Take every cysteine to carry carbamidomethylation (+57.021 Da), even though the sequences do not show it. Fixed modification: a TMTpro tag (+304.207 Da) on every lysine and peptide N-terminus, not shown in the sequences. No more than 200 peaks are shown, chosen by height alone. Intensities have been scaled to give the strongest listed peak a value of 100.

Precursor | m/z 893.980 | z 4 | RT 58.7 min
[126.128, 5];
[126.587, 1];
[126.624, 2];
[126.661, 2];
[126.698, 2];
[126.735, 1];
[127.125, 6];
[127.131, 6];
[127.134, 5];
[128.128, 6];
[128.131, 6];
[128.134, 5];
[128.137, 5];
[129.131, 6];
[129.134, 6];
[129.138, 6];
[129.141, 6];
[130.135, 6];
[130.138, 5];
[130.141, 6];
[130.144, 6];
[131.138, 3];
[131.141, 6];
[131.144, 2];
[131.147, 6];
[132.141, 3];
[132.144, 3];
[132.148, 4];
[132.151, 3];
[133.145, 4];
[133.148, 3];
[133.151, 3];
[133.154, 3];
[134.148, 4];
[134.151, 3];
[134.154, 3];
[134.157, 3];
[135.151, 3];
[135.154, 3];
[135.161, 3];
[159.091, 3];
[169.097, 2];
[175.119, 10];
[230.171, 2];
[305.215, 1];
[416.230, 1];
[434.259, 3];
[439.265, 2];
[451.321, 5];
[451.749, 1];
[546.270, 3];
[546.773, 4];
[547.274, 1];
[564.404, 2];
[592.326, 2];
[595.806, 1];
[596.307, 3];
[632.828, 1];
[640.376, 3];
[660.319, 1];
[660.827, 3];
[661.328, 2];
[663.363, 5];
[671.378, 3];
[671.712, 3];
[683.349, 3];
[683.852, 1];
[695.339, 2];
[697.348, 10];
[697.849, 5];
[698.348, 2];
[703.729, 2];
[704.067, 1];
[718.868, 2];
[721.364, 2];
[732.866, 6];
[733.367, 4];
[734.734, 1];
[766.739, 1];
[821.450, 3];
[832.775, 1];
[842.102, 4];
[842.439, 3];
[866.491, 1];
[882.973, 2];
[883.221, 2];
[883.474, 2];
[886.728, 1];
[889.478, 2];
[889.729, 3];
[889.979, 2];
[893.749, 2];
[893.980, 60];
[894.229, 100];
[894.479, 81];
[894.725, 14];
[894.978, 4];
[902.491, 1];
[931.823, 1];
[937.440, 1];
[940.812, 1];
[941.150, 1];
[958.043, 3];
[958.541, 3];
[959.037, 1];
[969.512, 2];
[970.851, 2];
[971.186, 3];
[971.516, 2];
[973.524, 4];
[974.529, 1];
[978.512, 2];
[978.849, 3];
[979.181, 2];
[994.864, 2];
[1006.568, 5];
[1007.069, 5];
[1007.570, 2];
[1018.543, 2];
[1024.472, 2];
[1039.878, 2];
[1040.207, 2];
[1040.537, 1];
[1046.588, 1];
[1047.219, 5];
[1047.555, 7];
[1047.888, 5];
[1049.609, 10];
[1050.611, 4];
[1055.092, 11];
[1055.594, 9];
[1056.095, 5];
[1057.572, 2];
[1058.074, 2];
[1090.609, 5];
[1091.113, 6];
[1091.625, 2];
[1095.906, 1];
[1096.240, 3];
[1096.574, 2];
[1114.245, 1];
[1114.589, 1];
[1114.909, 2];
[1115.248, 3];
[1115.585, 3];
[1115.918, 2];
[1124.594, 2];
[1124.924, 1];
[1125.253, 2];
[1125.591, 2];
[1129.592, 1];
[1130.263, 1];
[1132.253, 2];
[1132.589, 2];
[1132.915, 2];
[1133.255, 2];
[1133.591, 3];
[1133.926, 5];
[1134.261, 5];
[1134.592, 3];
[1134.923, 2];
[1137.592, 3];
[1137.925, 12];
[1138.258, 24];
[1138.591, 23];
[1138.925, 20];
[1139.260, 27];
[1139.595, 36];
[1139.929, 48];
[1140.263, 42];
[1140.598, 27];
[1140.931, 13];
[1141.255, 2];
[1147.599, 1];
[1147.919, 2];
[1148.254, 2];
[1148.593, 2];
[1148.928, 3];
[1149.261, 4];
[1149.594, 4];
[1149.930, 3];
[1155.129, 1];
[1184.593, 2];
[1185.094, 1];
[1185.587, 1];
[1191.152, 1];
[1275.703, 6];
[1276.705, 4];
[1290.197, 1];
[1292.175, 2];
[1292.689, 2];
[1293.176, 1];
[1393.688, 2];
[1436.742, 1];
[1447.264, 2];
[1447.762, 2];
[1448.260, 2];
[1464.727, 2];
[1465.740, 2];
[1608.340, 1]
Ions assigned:
- reporter ion, 126.128
- reporter ion, 127.125
- reporter ion, 127.131
- reporter ion, 127.134
- reporter ion, 128.128
- reporter ion, 128.131
- reporter ion, 128.134
- reporter ion, 128.137
- reporter ion, 129.131
- reporter ion, 129.134
- reporter ion, 129.138
- reporter ion, 129.141
- reporter ion, 130.135
- reporter ion, 130.138
- reporter ion, 130.141
- reporter ion, 130.144
- reporter ion, 131.138
- reporter ion, 131.141
- reporter ion, 131.144
- reporter ion, 131.147
- reporter ion, 132.141
- reporter ion, 132.144
- reporter ion, 132.148
- reporter ion, 132.151
- reporter ion, 133.145
- reporter ion, 133.148
- reporter ion, 133.151
- reporter ion, 133.154
- reporter ion, 134.148
- reporter ion, 134.151
- reporter ion, 134.154
- reporter ion, 134.157
- reporter ion, 135.151
- reporter ion, 135.154
- reporter ion, 135.161
- int. AP, 169.097
- y1, 175.119
- intact tag, 305.215
- b1, 434.259
- y4-NH3, 439.265
- b3, 592.326
- y6, 640.376
- b4, 663.363
- y19 3+, 671.378
- y19 3+ isotope, 671.712
- y20 3+, 703.729
- y20 3+ isotope, 704.067
- precursor-H2O 4+, 889.478
- precursor-NH3 4+, 889.729
- precursor-NH3 4+ isotope, 889.979
- precursor 4+, 893.980
- precursor 4+ isotope, 894.229
- precursor 4+ 2nd isotope, 894.479
- precursor 4+ 3rd isotope, 894.725
- b7, 902.491
- y18 2+, 958.043
- y18 2+ isotope, 958.541
- y18 2+ 2nd isotope, 959.037
- y29 3+, 970.851
- y29 3+ isotope, 971.186
- y29 3+ 2nd isotope, 971.516
- b8, 973.524
- b8 isotope, 974.529
- y19 2+, 1006.568
- y19 2+ isotope, 1007.069
- y19 2+ 2nd isotope, 1007.570
- y20-NH3 2+, 1046.588
- y32 3+, 1047.219
- y32 3+ isotope, 1047.555
- y32 3+ 2nd isotope, 1047.888
- y10, 1049.609
- y10 isotope, 1050.611
- y20 2+, 1055.092
- y20 2+ isotope, 1055.594
- y20 2+ 2nd isotope, 1056.095
- y21 2+, 1090.609
- y21 2+ isotope, 1091.113
- y12, 1275.703
- y12 isotope, 1276.705
- y25-NH3 2+, 1292.175
- b12, 1393.688
- y29-NH3 2+, 1447.264
- y29-NH3 2+ isotope, 1447.762
- y29-NH3 2+ 2nd isotope, 1448.260
- b13, 1464.727
- b13 isotope, 1465.740
Peptide matches:
  ESAAPAAAPTAEAPPPSVVTRPEPQALPSPAIR with a sodium ion in place of a proton (+21.982 Da) (unlocalised) 40%

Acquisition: This sample is of Homo sapiens origin. Recorded for this sample: material: cells. Digestion of the proteins employed trypsin. Fragmentation type: HCD.